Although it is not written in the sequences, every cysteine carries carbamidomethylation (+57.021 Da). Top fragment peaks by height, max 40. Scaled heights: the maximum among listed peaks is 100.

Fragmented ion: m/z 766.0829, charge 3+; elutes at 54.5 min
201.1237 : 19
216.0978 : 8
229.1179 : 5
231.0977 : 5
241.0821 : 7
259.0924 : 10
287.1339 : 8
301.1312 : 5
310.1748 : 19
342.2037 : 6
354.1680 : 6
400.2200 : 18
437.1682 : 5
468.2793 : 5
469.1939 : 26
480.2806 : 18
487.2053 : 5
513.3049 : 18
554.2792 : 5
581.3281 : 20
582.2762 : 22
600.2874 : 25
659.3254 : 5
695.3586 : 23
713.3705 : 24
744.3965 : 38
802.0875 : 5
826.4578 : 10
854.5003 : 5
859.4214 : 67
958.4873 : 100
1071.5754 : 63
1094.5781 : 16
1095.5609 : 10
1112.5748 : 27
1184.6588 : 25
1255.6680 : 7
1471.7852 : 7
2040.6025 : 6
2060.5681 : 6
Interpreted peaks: 201.12 [int. LD-CO]; 216.10 [int. TN]; 229.12 [int. LD]; 231.10 [a2]; 241.08 [b2-H2O]; 259.09 [b2]; 287.13 [int. TNA]; 310.17 [y2]; 342.20 [int. LDL]; 354.17 [b3-H2O]; 400.22 [int. ITNA]; 437.17 [int. DYTG]; 469.19 [b4-H2O]; 480.28 [y4]; 487.21 [b4]; 581.33 [y5]; 582.28 [b5-H2O]; 600.29 [b5]; 695.36 [b6-H2O]; 713.37 [b6]; 744.40 [y6]; 826.46 [b7]; 859.42 [y7]; 958.49 [y8]; 1071.58 [y9]; 1094.58 [b10-H2O]; 1095.56 [b10-NH3]; 1112.57 [b10]; 1184.66 [y10]
Best match: EELDLIITNALIVDYTGIYK, probability 0.99
PTMs: none
Chemical formula: C106H170N22O34
Calculated monoisotopic mass: 2295.2250 Da
Backbone bonds with an ion: 13 of 19
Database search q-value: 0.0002
Protein: Urease subunit beta (ureB, P69996)
Residues: 64-83
Species: Helicobacter pylori

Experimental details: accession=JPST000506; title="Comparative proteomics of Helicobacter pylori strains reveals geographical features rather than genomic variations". The sample: organism: Helicobacter pylori. Digest: trypsin.